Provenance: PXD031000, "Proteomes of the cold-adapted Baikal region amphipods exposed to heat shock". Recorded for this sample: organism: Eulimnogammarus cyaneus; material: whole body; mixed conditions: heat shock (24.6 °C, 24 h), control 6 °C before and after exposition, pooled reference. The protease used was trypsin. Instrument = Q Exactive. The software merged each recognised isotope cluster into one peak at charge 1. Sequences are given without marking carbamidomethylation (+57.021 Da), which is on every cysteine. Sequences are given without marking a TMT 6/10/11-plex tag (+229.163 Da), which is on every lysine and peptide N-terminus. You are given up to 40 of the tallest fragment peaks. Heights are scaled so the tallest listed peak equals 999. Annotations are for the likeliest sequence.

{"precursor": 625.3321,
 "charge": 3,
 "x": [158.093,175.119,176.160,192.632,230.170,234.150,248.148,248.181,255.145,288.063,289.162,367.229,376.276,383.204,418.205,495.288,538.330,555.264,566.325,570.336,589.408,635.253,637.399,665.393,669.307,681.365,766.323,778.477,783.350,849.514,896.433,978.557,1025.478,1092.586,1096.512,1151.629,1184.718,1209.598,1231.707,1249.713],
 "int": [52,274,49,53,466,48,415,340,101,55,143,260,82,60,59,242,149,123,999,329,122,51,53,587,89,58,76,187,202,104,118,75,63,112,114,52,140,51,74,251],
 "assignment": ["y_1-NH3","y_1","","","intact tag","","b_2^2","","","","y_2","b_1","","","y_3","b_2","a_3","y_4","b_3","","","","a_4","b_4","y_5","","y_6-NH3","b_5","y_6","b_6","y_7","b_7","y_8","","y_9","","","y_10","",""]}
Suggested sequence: HQAVLAEINNHENR
Confidence: very high
Molecular formula: C76[13C]4H129N26[15N]O25
Precursor mass error: -0.7 ppm
Share of listed intensity explained: 71%
Neutral mass: 1872.974 Da